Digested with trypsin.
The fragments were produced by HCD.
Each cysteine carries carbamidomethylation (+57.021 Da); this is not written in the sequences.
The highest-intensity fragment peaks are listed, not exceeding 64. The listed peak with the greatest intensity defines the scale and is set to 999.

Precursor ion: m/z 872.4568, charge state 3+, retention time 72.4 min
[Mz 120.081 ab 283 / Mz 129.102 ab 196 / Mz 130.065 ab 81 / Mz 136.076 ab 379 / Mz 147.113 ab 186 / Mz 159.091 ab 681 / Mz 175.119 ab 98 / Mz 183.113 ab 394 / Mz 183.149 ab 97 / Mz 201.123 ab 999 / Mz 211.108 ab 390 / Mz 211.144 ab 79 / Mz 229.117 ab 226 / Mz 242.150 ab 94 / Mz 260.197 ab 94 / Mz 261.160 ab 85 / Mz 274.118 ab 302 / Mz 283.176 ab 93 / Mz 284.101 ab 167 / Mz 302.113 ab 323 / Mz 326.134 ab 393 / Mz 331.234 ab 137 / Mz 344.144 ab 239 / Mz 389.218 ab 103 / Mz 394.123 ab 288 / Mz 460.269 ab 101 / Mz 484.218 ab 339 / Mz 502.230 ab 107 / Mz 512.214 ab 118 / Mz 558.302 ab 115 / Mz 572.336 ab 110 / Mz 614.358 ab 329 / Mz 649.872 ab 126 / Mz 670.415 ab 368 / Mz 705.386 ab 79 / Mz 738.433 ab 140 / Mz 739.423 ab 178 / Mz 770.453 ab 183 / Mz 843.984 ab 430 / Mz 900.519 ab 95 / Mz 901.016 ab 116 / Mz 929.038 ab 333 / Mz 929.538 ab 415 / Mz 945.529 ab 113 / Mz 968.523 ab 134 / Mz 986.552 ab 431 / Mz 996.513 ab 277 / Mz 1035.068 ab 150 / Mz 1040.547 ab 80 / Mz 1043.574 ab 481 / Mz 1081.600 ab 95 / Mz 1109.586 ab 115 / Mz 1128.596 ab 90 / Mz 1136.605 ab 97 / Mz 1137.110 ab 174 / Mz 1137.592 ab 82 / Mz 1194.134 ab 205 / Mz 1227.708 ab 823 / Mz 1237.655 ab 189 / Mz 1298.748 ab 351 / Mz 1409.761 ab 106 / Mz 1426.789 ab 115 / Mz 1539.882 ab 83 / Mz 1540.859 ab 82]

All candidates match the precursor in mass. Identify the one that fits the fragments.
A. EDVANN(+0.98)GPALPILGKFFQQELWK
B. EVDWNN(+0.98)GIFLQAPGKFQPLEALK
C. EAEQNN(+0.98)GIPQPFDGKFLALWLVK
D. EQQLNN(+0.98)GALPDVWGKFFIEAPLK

B, peptide EVDWNN(+0.98)GIFLQAPGKFQPLEALK.

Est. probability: 95%
Fragment ions: y1 147.113 | y2 260.197 | y3 331.234 | y4 460.269 | y6 670.415 | y8 945.529 | y11 1227.708 | y11 2+ 614.358 | y12 1298.748 | y12 2+ 649.872 | y13 1426.789 | y14 1539.882 | y14 2+ 770.453 | y15 2+ 843.984 | y16 2+ 900.519 | y17 2+ 929.038 | y18 2+ 986.552 | y19 2+ 1043.574 | y20 2+ 1136.605 | y21 2+ 1194.134 | b2 229.117 | b3 344.144 | y1-H2O 129.102 | y13-NH3 1409.761 | y13-NH3 2+ 705.386 | y19-NH3 2+ 1035.068 | b2-H2O 211.108 | b3-H2O 326.134 | b4-H2O 512.214 | a2 201.123 | internal-PL-CO 183.149 | internal-PL 211.144 | internal-LQ 242.150 | internal-IF 261.160 | internal-DW-CO 274.118 | internal-PGK 283.176 | internal-DW 302.113 | internal-FLQ 389.218 | internal-PGKFQ 558.302 | imm(F) 120.081 | imm(W) 159.091 | y16 2+ isotope 901.016 | y17 2+ isotope 929.538 | y20 2+ isotope 1137.110